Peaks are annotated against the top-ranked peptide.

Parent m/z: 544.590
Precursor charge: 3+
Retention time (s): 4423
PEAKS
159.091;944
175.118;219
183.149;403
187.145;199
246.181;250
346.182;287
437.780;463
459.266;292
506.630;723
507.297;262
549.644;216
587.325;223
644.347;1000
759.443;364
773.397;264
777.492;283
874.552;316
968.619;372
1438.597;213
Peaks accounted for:
- 175.12: y1
- 346.18: y3
- 459.27: y4
- 587.33: y5
- 644.35: y6
- 159.09: Imm-W
Interpretation: KEDGGWWEGQINGR (confidence 0.90)
Modifications: none
Chemical formula: C71H102N22O23
Share of listed intensity explained: 41%
Bonds covered: 5 of 13
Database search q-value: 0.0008

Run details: The sample under study is from Mus musculus. The protein sample was treated with trypsin for digestion. Instrument used: Orbitrap Exploris 480. Fragmentation used: HCD.